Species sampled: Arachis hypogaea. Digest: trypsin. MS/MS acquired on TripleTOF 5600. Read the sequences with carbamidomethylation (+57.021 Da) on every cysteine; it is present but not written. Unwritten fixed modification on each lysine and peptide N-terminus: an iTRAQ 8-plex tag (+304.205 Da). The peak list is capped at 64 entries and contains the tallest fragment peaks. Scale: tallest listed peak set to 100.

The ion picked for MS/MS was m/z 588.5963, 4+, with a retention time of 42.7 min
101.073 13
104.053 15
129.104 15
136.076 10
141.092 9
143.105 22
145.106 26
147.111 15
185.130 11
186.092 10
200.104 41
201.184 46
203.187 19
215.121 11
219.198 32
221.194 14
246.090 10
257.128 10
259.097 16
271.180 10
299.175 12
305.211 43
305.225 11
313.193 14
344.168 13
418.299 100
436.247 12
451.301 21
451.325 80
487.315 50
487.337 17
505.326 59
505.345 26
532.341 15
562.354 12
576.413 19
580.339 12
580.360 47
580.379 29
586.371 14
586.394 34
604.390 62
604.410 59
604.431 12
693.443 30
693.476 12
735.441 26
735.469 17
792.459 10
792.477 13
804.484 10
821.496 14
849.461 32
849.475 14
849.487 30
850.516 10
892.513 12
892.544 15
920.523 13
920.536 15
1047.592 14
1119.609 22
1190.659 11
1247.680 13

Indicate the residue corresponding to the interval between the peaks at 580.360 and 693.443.
The distance between the peaks is 113.083, which fits the residue mass of leucine or isoleucine (L/I), 113.084.

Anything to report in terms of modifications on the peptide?
Nope.

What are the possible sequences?
ISVMGGAQAAGVLAQIEK, 0.99

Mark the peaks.
imm. M at 104.053; internal LA at 185.130; internal AQ at 200.104; internal MGG at 246.090; whole tag at 305.211; b1+ at 418.299; y1+ at 451.325; b2-H2O+ at 487.315; b2+ at 505.326; y2-H2O+ at 562.354; a3+ at 576.413; y2+ at 580.360; b3-H2O+ at 586.394; b3+ at 604.390; y3+ at 693.443; b4+ at 735.441; b5+ at 792.459; y4-NH3+ at 804.484; y4+ at 821.496; b6+ at 849.475; y5+ at 892.544; b7+ at 920.523; b9+ at 1119.609; b10+ at 1190.659; b11+ at 1247.680